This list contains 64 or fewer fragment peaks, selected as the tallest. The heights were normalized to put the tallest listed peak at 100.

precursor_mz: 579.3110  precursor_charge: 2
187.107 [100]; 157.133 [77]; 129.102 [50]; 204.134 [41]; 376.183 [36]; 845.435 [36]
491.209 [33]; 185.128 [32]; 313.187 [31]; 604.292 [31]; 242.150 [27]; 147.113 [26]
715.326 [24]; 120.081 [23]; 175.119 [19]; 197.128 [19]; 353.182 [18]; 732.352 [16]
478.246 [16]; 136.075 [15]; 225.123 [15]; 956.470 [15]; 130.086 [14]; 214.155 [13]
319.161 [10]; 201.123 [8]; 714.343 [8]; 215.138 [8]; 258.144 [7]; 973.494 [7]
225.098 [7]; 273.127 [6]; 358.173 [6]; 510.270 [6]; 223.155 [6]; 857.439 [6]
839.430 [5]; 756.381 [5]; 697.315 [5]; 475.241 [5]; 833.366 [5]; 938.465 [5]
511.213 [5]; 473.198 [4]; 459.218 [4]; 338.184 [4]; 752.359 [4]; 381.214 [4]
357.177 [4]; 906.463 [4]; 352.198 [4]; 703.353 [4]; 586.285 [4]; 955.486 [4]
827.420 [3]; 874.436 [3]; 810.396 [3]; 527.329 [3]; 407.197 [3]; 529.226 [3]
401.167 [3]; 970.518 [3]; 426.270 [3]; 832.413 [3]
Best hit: ALQLQLDGN[+0.9840]GK
ID confidence: 99%
Next best: none
PTMs: deamidation on N9 | Molecular formula: C49H84N14O18 | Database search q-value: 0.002 | Protein match: BLOC-2 complex member HPS6 (HPS6, Q86YV9) | Location: 524-534 | Observed mass: 1156.607 Da
Annotated peaks: 147.113 -> y1, 204.134 -> y2, 319.161 -> y3, 376.183 -> y4, 491.209 -> y5, 604.292 -> y6, 732.352 -> y7, 845.435 -> y8, 973.494 -> y9, 185.128 -> b2, 313.187 -> b3, 426.270 -> b4, 129.102 -> y1-H2O, 130.086 -> y1-NH3, 187.107 -> y2-NH3, 358.173 -> y4-H2O, 473.198 -> y5-H2O, 586.285 -> y6-H2O, 714.343 -> y7-H2O, 715.326 -> y7-NH3, 827.420 -> y8-H2O, 955.486 -> y9-H2O, 956.470 -> y9-NH3, 478.246 -> y9-H2O(2+), 157.133 -> a2, 214.155 -> LQ-CO internal, 242.150 -> LQ internal, 357.177 -> QLD internal, 401.167 -> LDGN[+0.9840] internal

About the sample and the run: Organisms in this study: Homo sapiens and Mus musculus. Digestion protease: trypsin. What were the spectra measured on? Orbitrap Exploris 480.